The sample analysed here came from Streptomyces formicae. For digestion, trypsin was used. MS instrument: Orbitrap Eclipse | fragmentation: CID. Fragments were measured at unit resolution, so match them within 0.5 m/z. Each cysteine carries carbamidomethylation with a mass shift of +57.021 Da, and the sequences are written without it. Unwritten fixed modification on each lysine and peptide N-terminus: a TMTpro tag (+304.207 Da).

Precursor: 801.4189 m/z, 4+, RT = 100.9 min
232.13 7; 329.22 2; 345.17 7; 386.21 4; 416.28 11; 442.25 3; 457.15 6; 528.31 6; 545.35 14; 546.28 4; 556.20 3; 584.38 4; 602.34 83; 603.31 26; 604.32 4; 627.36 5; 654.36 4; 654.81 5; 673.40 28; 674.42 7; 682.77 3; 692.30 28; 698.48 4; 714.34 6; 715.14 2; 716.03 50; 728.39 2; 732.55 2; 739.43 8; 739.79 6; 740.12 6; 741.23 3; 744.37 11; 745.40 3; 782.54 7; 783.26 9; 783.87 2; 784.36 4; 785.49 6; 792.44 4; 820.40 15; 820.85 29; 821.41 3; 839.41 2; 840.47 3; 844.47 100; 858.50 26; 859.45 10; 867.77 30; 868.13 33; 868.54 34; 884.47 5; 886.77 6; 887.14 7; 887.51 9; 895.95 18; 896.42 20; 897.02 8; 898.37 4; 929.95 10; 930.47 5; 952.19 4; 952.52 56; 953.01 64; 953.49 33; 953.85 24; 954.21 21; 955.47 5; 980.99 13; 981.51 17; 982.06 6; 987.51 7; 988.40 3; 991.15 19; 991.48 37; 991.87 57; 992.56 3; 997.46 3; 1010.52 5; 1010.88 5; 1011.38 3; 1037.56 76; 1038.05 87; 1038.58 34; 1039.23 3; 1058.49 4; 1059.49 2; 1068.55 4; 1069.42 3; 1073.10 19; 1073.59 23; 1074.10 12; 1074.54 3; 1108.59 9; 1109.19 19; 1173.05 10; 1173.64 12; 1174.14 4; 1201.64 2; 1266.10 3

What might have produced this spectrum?
ELGDDYLSTEHLLIGIAAEGGAAGEALGR
Conf.: 0.99

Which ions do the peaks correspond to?
232.13 is y2; 345.17 is y3; 416.28 is y4; 545.35 is y5; 602.34 is y6; 673.40 is y7; 744.37 is y8; 858.50 is y10; 987.51 is y11; 1058.49 is y12; 820.40 is y18²⁺; 997.46 is b6; 896.42 is b13²⁺; 952.52 is b14²⁺; 981.51 is b15²⁺; 1038.05 is b16²⁺; 1073.10 is b17²⁺; 1108.59 is b18²⁺; 1173.05 is b19²⁺; 1201.64 is b20²⁺; 528.31 is y5-NH3; 584.38 is y6-H2O; 840.47 is y10-H2O; 783.26 is b11²⁺ or y9-H2O; 546.28 is y5 M+1; 603.31 is y6 M+1; 674.42 is y7 M+1; 745.40 is y8 M+1; 859.45 is y10 M+1; 988.40 is y11 M+1; 1059.49 is y12 M+1

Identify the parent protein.
Chaperone protein ClpB (clpB, A0A291QCB4), residues 101 to 129.

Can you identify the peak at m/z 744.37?
The ion at m/z 744.37 is y8, corresponding to the last 8 residues (AAGEALGR), charge 1+.